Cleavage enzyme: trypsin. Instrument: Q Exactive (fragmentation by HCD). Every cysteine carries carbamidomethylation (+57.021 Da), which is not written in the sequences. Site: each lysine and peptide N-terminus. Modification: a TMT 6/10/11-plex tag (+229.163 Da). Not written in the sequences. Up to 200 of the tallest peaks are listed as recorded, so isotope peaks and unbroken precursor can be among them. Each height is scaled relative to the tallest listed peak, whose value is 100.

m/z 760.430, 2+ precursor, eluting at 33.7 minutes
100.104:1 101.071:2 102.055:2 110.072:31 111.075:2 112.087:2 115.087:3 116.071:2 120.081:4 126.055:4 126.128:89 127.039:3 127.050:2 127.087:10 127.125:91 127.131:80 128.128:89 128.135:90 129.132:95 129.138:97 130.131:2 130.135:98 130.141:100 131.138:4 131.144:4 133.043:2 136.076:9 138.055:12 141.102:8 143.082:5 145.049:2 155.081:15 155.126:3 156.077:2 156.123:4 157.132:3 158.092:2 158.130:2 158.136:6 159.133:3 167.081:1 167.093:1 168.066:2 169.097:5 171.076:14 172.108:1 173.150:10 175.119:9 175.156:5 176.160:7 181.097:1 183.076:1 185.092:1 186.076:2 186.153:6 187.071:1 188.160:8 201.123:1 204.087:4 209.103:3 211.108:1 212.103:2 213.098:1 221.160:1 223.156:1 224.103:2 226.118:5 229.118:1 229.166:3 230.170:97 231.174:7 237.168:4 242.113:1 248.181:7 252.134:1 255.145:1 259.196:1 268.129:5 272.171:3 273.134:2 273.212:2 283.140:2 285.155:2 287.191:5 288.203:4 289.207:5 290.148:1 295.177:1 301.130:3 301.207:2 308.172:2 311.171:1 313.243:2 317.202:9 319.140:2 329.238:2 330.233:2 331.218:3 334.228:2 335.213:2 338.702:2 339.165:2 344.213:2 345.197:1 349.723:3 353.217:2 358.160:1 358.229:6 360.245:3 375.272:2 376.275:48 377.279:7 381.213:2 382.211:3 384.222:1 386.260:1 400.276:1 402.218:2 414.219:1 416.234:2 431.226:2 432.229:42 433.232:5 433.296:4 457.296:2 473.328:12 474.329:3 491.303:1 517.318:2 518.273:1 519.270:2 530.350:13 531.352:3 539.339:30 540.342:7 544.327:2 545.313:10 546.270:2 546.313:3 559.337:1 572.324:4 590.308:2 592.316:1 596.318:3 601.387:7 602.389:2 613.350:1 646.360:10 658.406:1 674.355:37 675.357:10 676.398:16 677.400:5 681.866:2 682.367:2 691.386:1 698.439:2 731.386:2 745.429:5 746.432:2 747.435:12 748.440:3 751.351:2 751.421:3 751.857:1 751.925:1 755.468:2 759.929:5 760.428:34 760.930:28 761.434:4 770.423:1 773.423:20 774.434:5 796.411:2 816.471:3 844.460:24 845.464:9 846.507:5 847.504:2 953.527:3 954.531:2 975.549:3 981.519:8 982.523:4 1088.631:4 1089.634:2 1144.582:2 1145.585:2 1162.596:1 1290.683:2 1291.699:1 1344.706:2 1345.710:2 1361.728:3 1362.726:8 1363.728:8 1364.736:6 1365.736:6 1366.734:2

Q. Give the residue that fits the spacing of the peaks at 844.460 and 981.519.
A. Peak-to-peak difference 137.059; matches histidine (H), residue mass 137.059.

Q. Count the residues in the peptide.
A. The peptide is 9 residues long.

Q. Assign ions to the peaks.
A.
| m/z | ion |
|---|---|
| 376.275 | y1 |
| 539.339 | y2 |
| 676.398 | y3 |
| 747.435 | y4 |
| 846.507 | y5 |
| 975.549 | y6 |
| 1088.631 | y7 |
| 317.202 | b1 |
| 432.229 | b2 |
| 545.313 | b3 |
| 674.355 | b4 |
| 773.423 | b5 |
| 844.460 | b6 |
| 981.519 | b7 |
| 1144.582 | b8 |
| 414.219 | b2-H2O |
| 289.207 | a1 |
| 517.318 | a3 |
| 646.360 | a4 |
| 745.429 | a5 |
| 816.471 | a6 |
| 953.527 | a7 |
| 751.421 | p-H2O^2 |
| 760.428 | p^2 |
| 201.123 | internal-DL-CO |
| 209.103 | internal-AH |
| 229.118 | internal-DL |
| 273.134 | internal-HY-CO |
| 301.130 | internal-HY |
| 308.172 | internal-VAH |
| 358.160 | internal-DLE |
| 102.055 | imm(E) |
| 110.072 | imm(H) |
| 136.076 | imm(Y) |
| 230.170 | intact tag |
| 126.128 | reporter |
| 127.125 | reporter |
| 127.131 | reporter |
| 128.128 | reporter |
| 128.135 | reporter |
| 129.132 | reporter |
| 129.138 | reporter |
| 130.131 | reporter |
| 130.135 | reporter |
| 130.141 | reporter |
| 131.138 | reporter |
| 131.144 | reporter |
| 111.075 | imm(H) isotope |
| 231.174 | intact tag isotope |
| 377.279 | y1 isotope |
| 433.232 | b2 isotope |
| 540.342 | y2 isotope |
| 546.313 | b3 isotope |
| 675.357 | b4 isotope |
| 677.400 | y3 isotope |
| 746.432 | a5 isotope |
| 748.440 | y4 isotope |
| 751.925 | p-H2O^2 isotope |
| 760.930 | p^2 isotope |
| 761.434 | p^2 2nd isotope |
| 845.464 | b6 isotope |
| 847.504 | y5 isotope |
| 954.531 | a7 isotope |
| 982.523 | b7 isotope |
| 1089.634 | y7 isotope |
| 1145.585 | b8 isotope |

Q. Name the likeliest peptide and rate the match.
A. SDLEVAHYK
Certainty: firm, 99%

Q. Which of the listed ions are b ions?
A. b1, b2, b3, b4, b5, b6, b7 and b8.